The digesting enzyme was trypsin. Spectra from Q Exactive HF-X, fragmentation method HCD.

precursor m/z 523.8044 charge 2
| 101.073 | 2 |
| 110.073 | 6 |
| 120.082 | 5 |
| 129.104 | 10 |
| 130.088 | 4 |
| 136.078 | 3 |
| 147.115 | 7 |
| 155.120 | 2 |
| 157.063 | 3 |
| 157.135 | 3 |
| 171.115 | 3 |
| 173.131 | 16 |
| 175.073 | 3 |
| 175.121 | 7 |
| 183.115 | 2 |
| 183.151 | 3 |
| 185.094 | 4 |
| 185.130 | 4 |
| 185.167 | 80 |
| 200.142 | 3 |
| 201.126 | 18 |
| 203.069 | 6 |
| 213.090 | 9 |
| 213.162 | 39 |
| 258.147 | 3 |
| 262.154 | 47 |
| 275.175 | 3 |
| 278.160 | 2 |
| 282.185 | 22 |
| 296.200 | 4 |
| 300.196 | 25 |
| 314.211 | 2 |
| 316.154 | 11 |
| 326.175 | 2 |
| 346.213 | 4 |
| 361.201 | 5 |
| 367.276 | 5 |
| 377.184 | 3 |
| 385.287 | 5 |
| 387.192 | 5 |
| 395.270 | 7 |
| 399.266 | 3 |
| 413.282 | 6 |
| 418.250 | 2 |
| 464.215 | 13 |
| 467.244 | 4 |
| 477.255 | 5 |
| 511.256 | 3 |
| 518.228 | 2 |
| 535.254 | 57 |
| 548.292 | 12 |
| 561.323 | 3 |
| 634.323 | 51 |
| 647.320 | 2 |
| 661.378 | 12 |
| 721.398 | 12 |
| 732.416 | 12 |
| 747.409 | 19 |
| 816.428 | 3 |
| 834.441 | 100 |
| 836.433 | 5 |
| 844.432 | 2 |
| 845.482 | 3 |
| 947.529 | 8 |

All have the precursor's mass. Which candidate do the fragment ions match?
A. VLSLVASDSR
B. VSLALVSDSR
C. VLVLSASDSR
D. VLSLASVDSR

Candidate A: VLSLVASDSR.

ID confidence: 99%
Identified fragments: {"175.12": "y(1)", "262.15": "y(2)", "377.18": "y(3)", "464.22": "y(4)", "535.25": "y(5)", "634.32": "y(6)", "747.41": "y(7)", "834.44": "y(8)", "947.53": "y(9)", "213.16": "b(2)", "300.20": "b(3)", "413.28": "b(4)", "518.23": "y(5)-NH3", "816.43": "y(8)-H2O", "282.19": "b(3)-H2O", "395.27": "b(4)-H2O", "185.17": "a(2)", "385.29": "a(4)", "171.12": "int. VA", "173.13": "int. LS-CO", "183.12": "int. LS-H2O", "201.13": "int. LS", "258.15": "int. VAS", "296.20": "int. LSL-H2O", "314.21": "int. LSL"}
Likely interfering peptide: SDLAIAMAQK (2+), giving y(1) 147.12, b(2) 203.07, y(2) 275.18, b(3) 316.15, y(3) 346.21, b(4) 387.19, y(4) 477.26, y(5) 548.29, y(6) 661.38, y(7) 732.42